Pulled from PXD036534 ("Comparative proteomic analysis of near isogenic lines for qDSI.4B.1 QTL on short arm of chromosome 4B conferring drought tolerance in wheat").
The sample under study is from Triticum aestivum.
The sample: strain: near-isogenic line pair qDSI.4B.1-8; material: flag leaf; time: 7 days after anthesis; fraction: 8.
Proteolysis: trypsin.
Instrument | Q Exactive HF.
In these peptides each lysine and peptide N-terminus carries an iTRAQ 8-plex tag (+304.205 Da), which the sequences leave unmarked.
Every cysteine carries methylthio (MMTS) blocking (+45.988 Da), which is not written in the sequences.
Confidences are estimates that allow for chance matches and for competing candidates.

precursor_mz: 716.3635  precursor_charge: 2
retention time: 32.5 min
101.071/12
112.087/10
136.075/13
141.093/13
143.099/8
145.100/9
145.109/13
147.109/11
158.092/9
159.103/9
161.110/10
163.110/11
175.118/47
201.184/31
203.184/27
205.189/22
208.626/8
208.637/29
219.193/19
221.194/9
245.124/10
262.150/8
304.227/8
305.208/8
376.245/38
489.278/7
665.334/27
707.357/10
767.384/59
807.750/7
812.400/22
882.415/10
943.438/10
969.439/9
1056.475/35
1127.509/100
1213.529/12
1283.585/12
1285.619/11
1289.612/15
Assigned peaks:
| m/z | ion |
|---|---|
| 175.118 | y1 +R |
| 262.150 | y2 +S |
| 489.278 | y4 +QV |
| 767.384 | y6 +FM |
| 882.415 | y7 +D |
| 969.439 | y8 +S |
| 1056.475 | y9 +S |
| 376.245 | b1 +A |
| 665.334 | b4 +SSD |
| 812.400 | b5 +F |
| 943.438 | b6 +M |
| 158.092 | y1-NH3 |
| 245.124 | y2-NH3 |
| 707.357 | parent-H2O^2 |
| 101.071 | imm Q |
| 112.087 | imm R-NH3 |
Sequence: ASSDFMQVSR (near certain)
Elemental formula: C53[13C]7H98N17[15N]O20S
Mass error: -0.4 ppm
Bond coverage: 8 of 9
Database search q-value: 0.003
Observed mass: 1430.712 Da
Specificity: one end was not made by the enzyme
Order not shown by the fragments: Q7-V8